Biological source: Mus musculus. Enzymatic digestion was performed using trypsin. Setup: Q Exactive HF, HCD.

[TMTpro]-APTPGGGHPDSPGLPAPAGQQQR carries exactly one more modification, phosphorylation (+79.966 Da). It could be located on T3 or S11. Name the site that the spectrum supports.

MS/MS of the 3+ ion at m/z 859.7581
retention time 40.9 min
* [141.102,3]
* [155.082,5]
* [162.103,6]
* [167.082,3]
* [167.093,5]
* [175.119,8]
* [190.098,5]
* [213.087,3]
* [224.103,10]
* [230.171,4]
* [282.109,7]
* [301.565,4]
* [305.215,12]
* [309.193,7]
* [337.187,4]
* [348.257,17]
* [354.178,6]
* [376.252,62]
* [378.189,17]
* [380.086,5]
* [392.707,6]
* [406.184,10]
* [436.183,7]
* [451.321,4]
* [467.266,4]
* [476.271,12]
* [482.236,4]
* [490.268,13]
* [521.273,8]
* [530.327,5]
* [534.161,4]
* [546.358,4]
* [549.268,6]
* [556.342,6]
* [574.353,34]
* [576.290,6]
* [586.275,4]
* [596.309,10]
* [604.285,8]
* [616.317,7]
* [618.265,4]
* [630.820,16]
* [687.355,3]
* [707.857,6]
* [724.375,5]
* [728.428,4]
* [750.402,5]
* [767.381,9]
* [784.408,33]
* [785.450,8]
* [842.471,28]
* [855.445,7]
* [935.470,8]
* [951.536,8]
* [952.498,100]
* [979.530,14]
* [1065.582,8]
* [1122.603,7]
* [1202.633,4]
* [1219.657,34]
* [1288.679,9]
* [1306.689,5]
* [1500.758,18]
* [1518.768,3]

Assigned site S11: [TMTpro]-APTPGGGHPDS[Phospho]PGLPAPAGQQQR. The signal assigned to b(3) at 574.353, b(7) at 842.471 and b(8) at 979.530 is compatible with S11 and not with T3.

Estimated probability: 99%
Identified fragments: 175.12 y(1) +R, 616.32 y(5), 687.36 y(6) +A, 784.41 y(7) +P, 392.71 y(7)++, 855.45 y(8) +A, 952.50 y(9) +P, 1065.58 y(10) +L, 1122.60 y(11) +G, 1219.66 y(12) +P, 376.25 b(1) +[TMTpro]-A, 574.35 b(3) +PT, 728.43 b(5) +PG, 785.45 b(6) +G, 842.47 b(7) +G, 979.53 b(8) +H, 490.27 b(8)++, 596.31 b(10)++ +PD, 767.38 y(7)-NH3, 935.47 y(9)-NH3, 1202.63 y(12)-NH3, 1288.68 y(13)-H3PO4, 1500.76 y(15)-H3PO4, 556.34 b(3)-H2O, 630.82 b(11)-H3PO4++, 707.86 b(13)-H3PO4++, 348.26 a(1), 546.36 a(3), 951.54 a(8), 155.08 int(PG), 213.09 int(PD), 337.19 int(PAPA), 354.18 int(PAGQ), 380.09 int(PDS[Phospho]), 406.18 int(PGGGH), 482.24 int(PAGQQ), 534.16 int(PDS[Phospho]PG), 305.22 intact tag